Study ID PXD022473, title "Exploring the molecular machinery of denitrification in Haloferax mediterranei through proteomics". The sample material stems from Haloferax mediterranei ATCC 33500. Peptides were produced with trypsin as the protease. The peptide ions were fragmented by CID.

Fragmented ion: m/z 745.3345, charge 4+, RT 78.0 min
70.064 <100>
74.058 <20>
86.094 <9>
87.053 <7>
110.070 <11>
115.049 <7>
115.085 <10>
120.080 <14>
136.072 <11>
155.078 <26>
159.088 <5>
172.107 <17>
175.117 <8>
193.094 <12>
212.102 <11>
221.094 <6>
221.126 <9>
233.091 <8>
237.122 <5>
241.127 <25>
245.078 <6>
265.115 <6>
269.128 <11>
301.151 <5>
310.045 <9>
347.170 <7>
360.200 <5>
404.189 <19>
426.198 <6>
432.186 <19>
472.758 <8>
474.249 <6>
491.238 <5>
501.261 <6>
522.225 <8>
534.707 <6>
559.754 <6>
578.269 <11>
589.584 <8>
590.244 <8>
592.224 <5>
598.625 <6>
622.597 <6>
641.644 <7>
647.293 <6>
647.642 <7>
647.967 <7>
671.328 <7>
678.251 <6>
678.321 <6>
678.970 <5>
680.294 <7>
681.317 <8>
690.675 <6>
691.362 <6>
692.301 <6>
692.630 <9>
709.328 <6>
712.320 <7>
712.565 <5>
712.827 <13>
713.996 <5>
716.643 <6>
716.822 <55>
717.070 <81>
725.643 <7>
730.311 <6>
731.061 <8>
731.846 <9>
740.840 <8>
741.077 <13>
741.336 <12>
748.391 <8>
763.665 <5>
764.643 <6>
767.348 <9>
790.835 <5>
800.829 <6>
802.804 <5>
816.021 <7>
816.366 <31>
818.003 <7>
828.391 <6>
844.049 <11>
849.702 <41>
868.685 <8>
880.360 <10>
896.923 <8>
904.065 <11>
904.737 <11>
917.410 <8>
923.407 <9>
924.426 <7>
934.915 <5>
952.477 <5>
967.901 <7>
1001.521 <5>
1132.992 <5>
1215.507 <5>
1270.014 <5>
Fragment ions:
y1: 175.117
y3: 360.200
y4: 491.238
y5: 578.269
y6: 691.362
y9++: 472.758
y10: 1001.521
y10++: 501.261
y16++: 828.391
y17++: 896.923
y22+++: 816.021
y23+++: 849.702
y24+++: 904.065
y26++++: 716.822
b2: 115.049
b3: 212.102
b4: 269.128
b5: 432.186
b7: 680.294
b21+++: 730.311
a4: 241.127
a5: 404.189
precursor-H2O++++: 740.840
precursor-NH3++++: 741.077
P immonium: 70.064
L/I immonium: 86.094
H immonium: 110.070
F immonium: 120.080
y26++++ 13C: 717.070
Proposed peptides: {"GGPGYTFDDEFHSDLSHDGPGVLSMANR": "99%"}
Modified residues: none; Calculated monoisotopic mass: 2977.2937 Da; Error: +5.1 ppm; From protein: peptidylprolyl isomerase (ppiB, I3R6V1); Position in protein: 82-109; Protein's organism: Haloferax mediterranei; Residues the ladder does not order: D8-F11, S13-D18, P20-G21, A26-N27